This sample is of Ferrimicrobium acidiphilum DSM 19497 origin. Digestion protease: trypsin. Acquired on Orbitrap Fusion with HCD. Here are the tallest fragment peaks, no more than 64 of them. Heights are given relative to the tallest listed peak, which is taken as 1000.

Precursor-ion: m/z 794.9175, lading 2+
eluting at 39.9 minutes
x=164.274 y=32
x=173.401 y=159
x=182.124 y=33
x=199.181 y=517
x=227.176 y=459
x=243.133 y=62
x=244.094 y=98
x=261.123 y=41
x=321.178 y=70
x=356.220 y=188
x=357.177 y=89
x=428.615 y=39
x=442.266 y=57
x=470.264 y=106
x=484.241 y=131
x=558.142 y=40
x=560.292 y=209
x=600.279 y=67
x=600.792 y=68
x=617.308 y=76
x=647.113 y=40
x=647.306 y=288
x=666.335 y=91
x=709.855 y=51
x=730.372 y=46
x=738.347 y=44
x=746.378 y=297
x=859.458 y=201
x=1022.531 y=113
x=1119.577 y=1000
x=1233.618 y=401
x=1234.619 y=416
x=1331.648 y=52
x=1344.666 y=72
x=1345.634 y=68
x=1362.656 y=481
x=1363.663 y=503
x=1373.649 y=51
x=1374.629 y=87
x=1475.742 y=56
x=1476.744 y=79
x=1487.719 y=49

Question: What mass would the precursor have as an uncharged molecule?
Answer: 1587.820 Da, from (m/z − 1.00728) × 2.

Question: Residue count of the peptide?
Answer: Length: 13 residues.

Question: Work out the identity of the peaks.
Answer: 321.178: y3 +SSK, 484.241: y4 +Y, 647.306: y5 +Y, 746.378: y6 +V, 859.458: y7 +I, 1022.531: y8 +Y, 1119.577: y9 +P, 560.292: y9++, 1233.618: y10 +N, 617.308: y10++, 1362.656: y11 +E, 1475.742: y12 +L, 227.176: b2 +IL, 356.220: b3 +E, 470.264: b4 +N, 730.372: b6 +PY, 1344.666: y11-H2O, 1345.634: y11-NH3, 199.181: a2, 442.266: a4, 243.133: LE internal, 244.094: EN internal, 261.123: PY internal, 357.177: LEN internal, 1234.619: y10 13C, 1363.663: y11 13C, 1476.744: y12 13C

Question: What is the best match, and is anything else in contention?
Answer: ILENPYIVYYSSK
Reliability: 0.99

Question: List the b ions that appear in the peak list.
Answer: b2, b3, b4 and b6.